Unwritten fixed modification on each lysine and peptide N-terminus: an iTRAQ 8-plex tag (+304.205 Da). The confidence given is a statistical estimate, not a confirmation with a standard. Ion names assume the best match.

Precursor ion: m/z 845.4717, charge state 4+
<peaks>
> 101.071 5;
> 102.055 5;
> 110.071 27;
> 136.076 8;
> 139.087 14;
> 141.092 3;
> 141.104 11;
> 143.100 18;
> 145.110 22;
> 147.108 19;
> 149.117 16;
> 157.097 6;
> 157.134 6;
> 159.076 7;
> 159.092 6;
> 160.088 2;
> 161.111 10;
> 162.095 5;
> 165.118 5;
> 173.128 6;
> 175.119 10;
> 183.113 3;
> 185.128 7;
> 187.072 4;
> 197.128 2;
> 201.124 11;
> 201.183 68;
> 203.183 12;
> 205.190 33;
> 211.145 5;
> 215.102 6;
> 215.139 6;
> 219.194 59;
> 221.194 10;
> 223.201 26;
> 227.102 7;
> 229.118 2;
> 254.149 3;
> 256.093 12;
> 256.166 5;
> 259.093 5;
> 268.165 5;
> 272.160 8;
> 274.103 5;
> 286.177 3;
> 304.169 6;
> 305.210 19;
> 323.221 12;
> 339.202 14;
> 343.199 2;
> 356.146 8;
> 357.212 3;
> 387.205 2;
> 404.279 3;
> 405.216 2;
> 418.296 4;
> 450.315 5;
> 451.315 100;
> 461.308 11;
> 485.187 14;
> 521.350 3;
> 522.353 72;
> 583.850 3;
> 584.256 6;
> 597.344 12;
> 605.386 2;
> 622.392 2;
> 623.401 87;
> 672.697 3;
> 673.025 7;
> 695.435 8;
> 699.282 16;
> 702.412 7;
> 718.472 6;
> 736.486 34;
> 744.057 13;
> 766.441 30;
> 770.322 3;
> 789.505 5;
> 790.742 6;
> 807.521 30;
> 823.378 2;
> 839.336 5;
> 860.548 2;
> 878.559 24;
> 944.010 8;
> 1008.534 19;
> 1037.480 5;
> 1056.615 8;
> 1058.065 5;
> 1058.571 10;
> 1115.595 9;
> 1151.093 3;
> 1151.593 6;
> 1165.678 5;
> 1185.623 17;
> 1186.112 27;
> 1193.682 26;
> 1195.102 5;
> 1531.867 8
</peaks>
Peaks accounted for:
mz,ion
451.315,y1 +K
522.353,y2 +A
623.401,y3 +T
736.486,y4 +L
807.521,y5 +A
878.559,y6 +A
461.308,b1 +R
1056.615,b6
1193.682,b7 +H
597.344,b7^2
702.412,b9^2 +PL
1531.867,b10 +Q
766.441,b10^2
944.010,b13^2 +PEE
1008.534,b14^2 +E
1058.065,b15^2 +V
744.057,b16^3 +D
1151.093,b17^2 +A
605.386,y3-H2O
718.472,y4-H2O
789.505,y5-H2O
860.548,y6-H2O
157.134,internal-IA-CO
159.076,internal-AS
173.128,internal-SL-CO
183.113,internal-SL-H2O
185.128,internal-IA
187.072,internal-DA
197.128,internal-LT-H2O
201.124,internal-SL
211.145,internal-PI
215.102,internal-VD
215.139,internal-LT
227.102,internal-PE
229.118,internal-EV
254.149,internal-ASL-H2O
256.093,internal-DAS-H2O
256.166,internal-LAA
259.093,internal-EE
268.165,internal-ALT-H2O
272.160,internal-ASL
274.103,internal-DAS
286.177,internal-ALT
339.202,internal-PLQ
343.199,internal-ASLA
356.146,internal-PEE
357.212,internal-AALT
485.187,internal-PEEE
584.256,internal-PEEEV
699.282,internal-PEEEVD
101.071,imm Q
102.055,imm E
110.071,imm H
159.092,imm W
305.210,intact tag
1058.571,b15^2 13C
1151.593,b17^2 13C
Rank 1: RPIAQWHPLQPEEEVDASLAALTAK
Conf.: 0.99
Runners-up: none
PTMs: only the fixed ones; Chemical formula: C138[13C]14H244N40[15N]2O44; Calculated mass: 3377.8557 Da; Precursor error: +0.6 ppm; Intensity explained: 61%; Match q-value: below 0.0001

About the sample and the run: The biological source of the sample is Acanthochromis polyacanthus. Conditions of this sample: material: whole brain; time: juvenile, 5 weeks old; extract: protein, tryptic peptides, SCX fractionated; mixed channels: control and elevated CO2 (short-term, long-term, inter-generational) for sensitive and tolerant parental phenotypes. Cleaved with trypsin. The experiment used Q Exactive HF as its mass spectrometer.